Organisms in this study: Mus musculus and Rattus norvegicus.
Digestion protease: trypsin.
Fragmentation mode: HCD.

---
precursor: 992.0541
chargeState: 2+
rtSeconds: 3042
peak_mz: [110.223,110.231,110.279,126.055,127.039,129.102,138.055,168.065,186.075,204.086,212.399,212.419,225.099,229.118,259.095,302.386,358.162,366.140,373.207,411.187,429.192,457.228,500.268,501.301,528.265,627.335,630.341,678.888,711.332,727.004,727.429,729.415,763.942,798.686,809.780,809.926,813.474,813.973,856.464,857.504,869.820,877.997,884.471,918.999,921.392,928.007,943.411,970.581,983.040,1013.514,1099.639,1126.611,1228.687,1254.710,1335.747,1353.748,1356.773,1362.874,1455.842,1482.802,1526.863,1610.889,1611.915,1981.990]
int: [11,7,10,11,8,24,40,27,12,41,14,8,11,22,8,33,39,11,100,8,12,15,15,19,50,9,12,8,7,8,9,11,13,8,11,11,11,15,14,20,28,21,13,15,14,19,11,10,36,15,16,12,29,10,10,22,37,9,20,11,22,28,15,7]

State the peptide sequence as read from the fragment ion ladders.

The precursor, m/z 992.0541 with charge state 2+, has neutral mass 1982.094 Da.

From the C-terminus, the y series, with water plus one proton (19.018) as its origin:
y 373.207: +354.189 = a stretch that the mass alone does not identify
y 501.301: +128.094 = K
y 630.341: +129.040 = E
y 729.415: +99.074 = V
y 857.504: +128.089 = K
y 970.581: +113.077 = L/I
y 1099.639: +129.058 = E
y 1228.687: +129.048 = E
y 1356.773: +128.086 = K
y 1455.842: +99.069 = V
y 1526.863: +71.021 = A
Final y -> MH+: 456.24 = a stretch that the mass alone does not identify

Reading from the N-terminal end, the b series starts at a proton (1.007):
b2 229.118: +228.111 = tentatively D + L/I, or E + V, or M + P, order unknown
b3 358.162: +129.044 = E
b4 457.228: +99.066 = V
b5 528.265: +71.037 = A
b6 627.335: +99.070 = V
b8 884.471: +257.136 = tentatively A + W, or E + K, or R + T, order unknown
b9 1013.514: +129.043 = E
b10 1126.611: +113.097 = L/I
b 1482.802: +356.191 = a stretch that the mass alone does not identify
b 1610.889: +128.087 = K
Subtracting water and the last b ion from MH+: 354.20 = a stretch that the mass alone does not identify

Together the steps give [228.111 Da]EVAVKEELKVEK[354.189 Da], with each open stretch written as its mass. Leu and Ile weigh the same, so both are written L.

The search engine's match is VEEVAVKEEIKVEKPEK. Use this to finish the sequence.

VE accounts for the 228.111 gap (calc. 228.111).
PEK accounts for the 354.189 gap (calc. 354.190).
Peptide mass: 1982.094 Da (calculated).

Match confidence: confident
Ions assigned:
129.102  y(1)-18
229.118  b(2)
259.095  EE internal
358.162  b(3)
373.207  y(3)
429.192  EEVA internal
457.228  b(4)
500.268  a(5)
501.301  y(4)
528.265  b(5)
627.335  b(6)
630.341  y(5)
678.888  y(11)^2
729.415  y(6)
763.942  y(13)^2
813.474  y(14)^2
813.973  y(14)^2 iso1
856.464  a(8)
857.504  y(7)
877.997  y(15)^2
884.471  b(8)
918.999  b(16)^2
970.581  y(8)
983.040  p-18^2
1013.514  b(9)
1099.639  y(9)
1126.611  b(10)
1228.687  y(10)
1335.747  b(12)-18
1353.748  b(12)
1356.773  y(11)
1455.842  y(12)
1482.802  b(13)
1526.863  y(13)
1610.889  b(14)
1611.915  b(14) iso1